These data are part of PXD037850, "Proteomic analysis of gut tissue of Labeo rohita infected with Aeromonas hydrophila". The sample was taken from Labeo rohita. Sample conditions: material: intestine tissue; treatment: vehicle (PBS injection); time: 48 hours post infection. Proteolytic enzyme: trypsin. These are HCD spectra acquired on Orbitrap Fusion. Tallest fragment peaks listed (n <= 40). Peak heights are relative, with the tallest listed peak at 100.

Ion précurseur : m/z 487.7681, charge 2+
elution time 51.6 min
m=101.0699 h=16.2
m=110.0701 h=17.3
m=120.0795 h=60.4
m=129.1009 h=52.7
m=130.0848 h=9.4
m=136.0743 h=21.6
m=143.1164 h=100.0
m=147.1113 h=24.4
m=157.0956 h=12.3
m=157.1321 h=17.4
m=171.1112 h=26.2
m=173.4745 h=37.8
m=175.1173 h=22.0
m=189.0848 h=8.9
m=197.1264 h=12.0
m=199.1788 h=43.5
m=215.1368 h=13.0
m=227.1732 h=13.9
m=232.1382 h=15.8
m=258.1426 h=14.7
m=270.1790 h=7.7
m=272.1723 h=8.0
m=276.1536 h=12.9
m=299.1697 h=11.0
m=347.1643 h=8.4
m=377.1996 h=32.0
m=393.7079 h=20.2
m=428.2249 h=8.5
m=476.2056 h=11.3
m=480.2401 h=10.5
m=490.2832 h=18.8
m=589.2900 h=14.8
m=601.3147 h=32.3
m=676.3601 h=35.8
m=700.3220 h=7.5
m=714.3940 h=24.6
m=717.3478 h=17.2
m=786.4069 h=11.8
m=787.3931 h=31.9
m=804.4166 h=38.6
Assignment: AVQWLTEK (prob. 0.99)
Chemical formula: C45H71N11O13; Calculated monoisotopic mass: 973.5233 Da; Error: -1.7 ppm; Bond coverage: 6 of 7; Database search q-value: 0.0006; Residues whose order the peaks leave open: A1-V2
Fragment matches: y1+ at 147.1113 | y2+ at 276.1536 | y3+ at 377.1996 | y4+ at 490.2832 | y5+ at 676.3601 | y6+ at 804.4166 | b2+ at 171.1112 | b3+ at 299.1697 | y1-H2O+ at 129.1009 | y1-NH3+ at 130.0848 | y2-H2O+ at 258.1426 | y6-H2O+ at 786.4069 | y6-NH3+ at 787.3931 | y6-H2O++ at 393.7079 | a2+ at 143.1164 | internal-LT-H2O at 197.1264 | internal-LT at 215.1368 | internal-QWL at 428.2249 | Imm-Q at 101.0699